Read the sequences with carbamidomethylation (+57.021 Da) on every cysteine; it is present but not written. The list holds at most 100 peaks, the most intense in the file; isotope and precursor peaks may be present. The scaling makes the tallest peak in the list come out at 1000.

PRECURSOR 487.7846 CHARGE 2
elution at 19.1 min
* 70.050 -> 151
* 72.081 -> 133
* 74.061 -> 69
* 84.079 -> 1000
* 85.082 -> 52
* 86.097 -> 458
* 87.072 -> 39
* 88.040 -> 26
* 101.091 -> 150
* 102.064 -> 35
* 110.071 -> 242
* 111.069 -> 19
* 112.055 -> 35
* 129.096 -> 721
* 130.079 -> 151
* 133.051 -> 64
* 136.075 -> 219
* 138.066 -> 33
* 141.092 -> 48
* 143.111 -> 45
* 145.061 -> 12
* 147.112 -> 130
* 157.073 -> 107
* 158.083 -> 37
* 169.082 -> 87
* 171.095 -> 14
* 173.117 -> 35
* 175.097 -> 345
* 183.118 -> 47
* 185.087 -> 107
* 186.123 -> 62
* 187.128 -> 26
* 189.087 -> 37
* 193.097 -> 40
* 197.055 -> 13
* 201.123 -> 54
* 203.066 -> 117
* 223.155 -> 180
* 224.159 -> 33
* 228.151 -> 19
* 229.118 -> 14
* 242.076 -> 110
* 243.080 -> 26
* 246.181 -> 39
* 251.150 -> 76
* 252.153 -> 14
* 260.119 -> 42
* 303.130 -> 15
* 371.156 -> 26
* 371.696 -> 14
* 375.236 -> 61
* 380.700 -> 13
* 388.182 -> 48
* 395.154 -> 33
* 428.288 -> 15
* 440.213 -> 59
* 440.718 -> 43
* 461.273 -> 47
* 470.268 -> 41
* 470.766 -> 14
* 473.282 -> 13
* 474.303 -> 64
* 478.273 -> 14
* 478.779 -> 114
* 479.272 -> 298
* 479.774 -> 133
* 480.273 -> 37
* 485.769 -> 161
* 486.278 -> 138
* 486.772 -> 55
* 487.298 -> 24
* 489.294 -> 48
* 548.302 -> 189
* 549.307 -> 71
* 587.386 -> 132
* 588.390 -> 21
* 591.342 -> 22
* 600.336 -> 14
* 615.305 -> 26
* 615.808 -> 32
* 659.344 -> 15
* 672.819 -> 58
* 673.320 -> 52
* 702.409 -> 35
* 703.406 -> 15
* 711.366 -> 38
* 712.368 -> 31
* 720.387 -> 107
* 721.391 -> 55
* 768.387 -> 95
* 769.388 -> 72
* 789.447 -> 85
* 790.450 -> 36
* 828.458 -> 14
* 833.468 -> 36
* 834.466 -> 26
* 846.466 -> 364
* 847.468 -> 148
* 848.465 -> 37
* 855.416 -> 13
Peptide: KGSDLVTVR
Chance of being right: 99%
Elemental formula: C41H75N13O14
Calculated monoisotopic mass: 973.5556 Da
Mass error: -1.0 ppm
Share of listed intensity explained: 27%
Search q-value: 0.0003
Stretches of unproven order: T7-R9
Fragment matches:
mz,ion
72.081,imm. V
74.061,imm. T
86.097,imm. L/I
88.040,imm. D
186.123,b2
371.156,b4-NH3
375.236,y3
388.182,b4
474.303,y4
478.779,parent-H2O++
479.272,parent-NH3++
479.774,parent-NH3++ isotope
480.273,parent-NH3++ 2nd isotope
587.386,y5
588.390,y5 isotope
600.336,b6
702.409,y6
703.406,y6 isotope
789.447,y7
790.450,y7 isotope
828.458,y8-H2O
846.466,y8
847.468,y8 isotope
848.465,y8 2nd isotope

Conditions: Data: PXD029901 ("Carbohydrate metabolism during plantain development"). The sample originates from Musa AAB Group. The sample: material: fruit pulp; extract: phenol extraction, ammonium acetate precipitation, tryptic digest. The digestion used trypsin. MS used: Q Exactive.